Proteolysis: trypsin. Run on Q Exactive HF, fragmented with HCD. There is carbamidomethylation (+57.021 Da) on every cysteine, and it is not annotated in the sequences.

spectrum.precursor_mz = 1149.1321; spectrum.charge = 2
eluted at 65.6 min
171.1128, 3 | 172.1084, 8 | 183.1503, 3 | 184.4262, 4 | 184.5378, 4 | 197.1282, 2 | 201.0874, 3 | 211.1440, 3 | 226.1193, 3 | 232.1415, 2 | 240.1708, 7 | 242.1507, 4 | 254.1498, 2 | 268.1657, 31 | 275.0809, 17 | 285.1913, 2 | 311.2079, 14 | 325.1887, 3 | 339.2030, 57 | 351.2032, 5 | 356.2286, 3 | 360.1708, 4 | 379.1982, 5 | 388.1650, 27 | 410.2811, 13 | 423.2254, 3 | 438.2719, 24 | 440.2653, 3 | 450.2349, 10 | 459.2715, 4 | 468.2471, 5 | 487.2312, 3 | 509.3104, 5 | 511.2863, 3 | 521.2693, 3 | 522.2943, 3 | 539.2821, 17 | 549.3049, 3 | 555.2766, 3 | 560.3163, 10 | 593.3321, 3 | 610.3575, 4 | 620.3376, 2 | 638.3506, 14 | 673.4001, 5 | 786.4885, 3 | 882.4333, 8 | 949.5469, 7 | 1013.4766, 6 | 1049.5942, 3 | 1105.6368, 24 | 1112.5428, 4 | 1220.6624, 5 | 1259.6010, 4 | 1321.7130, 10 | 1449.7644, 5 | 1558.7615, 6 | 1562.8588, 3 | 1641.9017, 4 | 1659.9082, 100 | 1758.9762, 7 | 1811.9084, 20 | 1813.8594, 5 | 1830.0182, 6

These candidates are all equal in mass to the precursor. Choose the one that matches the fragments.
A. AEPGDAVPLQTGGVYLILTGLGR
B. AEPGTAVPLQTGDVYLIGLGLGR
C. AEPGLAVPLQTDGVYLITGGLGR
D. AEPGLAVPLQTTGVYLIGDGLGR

Chosen: C (AEPGLAVPLQTDGVYLITGGLGR).

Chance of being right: 99%
Assigned peaks: 171.1128 = int. GL, 183.1503 = int. PL-CO, 197.1282 = int. VP, 201.0874 = b_2, 211.1440 = int. PL, 232.1415 = y_2, 242.1507 = int. LQ, 268.1657 = int. PGL, 339.2030 = int. PLQ, 438.2719 = int. VPLQ, 450.2349 = b_5-H2O, 459.2715 = y_5, 468.2471 = b_5, 511.2863 = a_6, 521.2693 = b_6-H2O, 539.2821 = b_6, 555.2766 = int. PLQTD, 560.3163 = y_6, 610.3575 = a_7, 620.3376 = b_7-H2O, 638.3506 = b_7, 673.4001 = y_7, 786.4885 = y_8, 949.5469 = y_9, 1105.6368 = y_11, 1220.6624 = y_12, 1321.7130 = y_13, 1449.7644 = y_14, 1562.8588 = y_15, 1641.9017 = y_16-H2O, 1659.9082 = y_16, 1758.9762 = y_17, 1830.0182 = y_18